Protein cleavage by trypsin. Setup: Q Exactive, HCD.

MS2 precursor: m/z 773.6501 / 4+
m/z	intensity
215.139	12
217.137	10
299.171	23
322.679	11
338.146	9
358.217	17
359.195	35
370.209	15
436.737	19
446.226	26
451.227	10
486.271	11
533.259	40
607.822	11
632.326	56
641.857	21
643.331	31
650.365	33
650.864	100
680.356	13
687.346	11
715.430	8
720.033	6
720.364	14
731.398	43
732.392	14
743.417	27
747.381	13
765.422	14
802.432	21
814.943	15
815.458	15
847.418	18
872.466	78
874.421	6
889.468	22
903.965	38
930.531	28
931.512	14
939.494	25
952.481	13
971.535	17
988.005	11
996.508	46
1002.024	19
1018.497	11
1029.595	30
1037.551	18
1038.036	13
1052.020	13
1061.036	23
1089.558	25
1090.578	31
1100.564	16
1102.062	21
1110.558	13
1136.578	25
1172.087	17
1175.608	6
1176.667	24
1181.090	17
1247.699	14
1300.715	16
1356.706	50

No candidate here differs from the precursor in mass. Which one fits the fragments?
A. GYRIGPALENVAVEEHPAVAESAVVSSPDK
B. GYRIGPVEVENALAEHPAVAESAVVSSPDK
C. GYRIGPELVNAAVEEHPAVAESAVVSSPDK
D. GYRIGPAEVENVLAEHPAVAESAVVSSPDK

Best fit: B

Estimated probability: 99%
Peak labels:
872.466 b8
632.326 y6
1356.706 y14
996.508 y20++
731.398 y7
533.259 y5
903.965 y18++
359.195 y3
643.331 b12++
743.417 b7
446.226 y4
1089.558 y11
939.494 y19++
1136.578 b22-H2O++
1061.036 y21++
299.171 int. NAL
889.468 y9
1102.062 b21++
802.432 y8
436.737 b8++
1002.024 b19++
847.418 y17++
1037.551 b20++
971.535 b9
1172.087 b23-H2O++
1181.090 b23++
1100.564 b10
370.209 int. NALA
952.481 b18++
1052.020 y21-H2O++
1110.558 y22++
747.381 y15++
486.271 b9++
988.005 y20-NH3++
607.822 b11++
1018.497 y10
322.679 b6++
338.146 int. AEH
715.430 a7